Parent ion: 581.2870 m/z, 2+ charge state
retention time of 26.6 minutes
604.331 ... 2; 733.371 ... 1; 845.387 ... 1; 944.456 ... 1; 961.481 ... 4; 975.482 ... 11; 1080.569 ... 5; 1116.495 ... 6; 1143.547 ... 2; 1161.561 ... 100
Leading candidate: AEVEERRSW - 90%
Mods: none
Elemental formula: C49H76N16O17
Calculated mass: 1160.5574 Da
Precursor mass error: +1.7 ppm
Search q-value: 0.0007
Measured neutral mass: 1160.559 Da
Order not shown by the fragments: A1-E2, V3-E4, R6-W9
Labelled peaks:
604.331 ... 2 y4; 733.371 ... 1 y5; 845.387 ... 1 y6-NH3; 944.456 ... 1 y7-NH3; 961.481 ... 4 y7; 975.482 ... 11 ?; 1080.569 ... 5 ?; 1116.495 ... 6 ?; 1143.547 ... 2 ?; 1161.561 ... 100 prec

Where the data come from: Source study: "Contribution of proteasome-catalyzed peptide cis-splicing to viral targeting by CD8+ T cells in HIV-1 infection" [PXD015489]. Sample from Homo sapiens. Sample details: strain: C8166; material: T cell line cells; treatment: HIV-1 IIIB infection; extract: HLA class I-bound peptides (W6/32 immunoprecipitation). Enzyme field: none; sample not digested. MS used: Orbitrap Fusion Lumos.